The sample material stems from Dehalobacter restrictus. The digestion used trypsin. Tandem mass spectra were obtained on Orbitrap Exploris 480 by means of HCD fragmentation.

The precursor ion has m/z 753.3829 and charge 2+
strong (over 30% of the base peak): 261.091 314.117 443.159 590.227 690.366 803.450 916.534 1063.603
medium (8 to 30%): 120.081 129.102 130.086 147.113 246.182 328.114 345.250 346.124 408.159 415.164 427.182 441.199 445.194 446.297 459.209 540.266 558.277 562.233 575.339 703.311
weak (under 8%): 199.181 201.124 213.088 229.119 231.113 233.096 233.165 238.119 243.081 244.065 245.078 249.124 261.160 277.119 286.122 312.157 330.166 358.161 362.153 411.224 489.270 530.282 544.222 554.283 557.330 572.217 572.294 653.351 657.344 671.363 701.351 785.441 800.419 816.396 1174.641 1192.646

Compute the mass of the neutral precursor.
Neutral mass: 1504.751 Da; formula: (m/z − 1.00728) × 2.

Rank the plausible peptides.
(-17.03)-QAMEFLLDETVVK
Certainty: 0.99

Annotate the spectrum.
120.081 immonium F; 129.102 y1-18; 130.086 y1-17; 147.113 y1; 201.124 TV internal; 229.119 LD internal; 233.096 ME-28 internal; 233.165 FL-28 internal; 243.081 ME-18 internal; 245.078 DE internal; 246.182 y2; 249.124 EF-28 internal; 261.091 ME internal; 261.160 FL internal; 277.119 EF internal; 286.122 a3; 312.157 ETV-18 internal; 314.117 b3; 328.114 DET-18 internal; 330.166 ETV internal; 345.250 y3; 346.124 DET internal; 358.161 LDE internal; 408.159 MEF internal; 415.164 a4; 443.159 b4; 445.194 DETV internal; 446.297 y4; 459.209 LDET internal; 489.270 FLLD internal; 557.330 y5-18; 562.233 a5; 572.217 b5-18; 575.339 y5; 590.227 b5; 690.366 y6; 703.311 b6; 785.441 y7-18; 803.450 y7; 816.396 b7; 916.534 y8; 1063.603 y9; 1174.641 y10-18; 1192.646 y10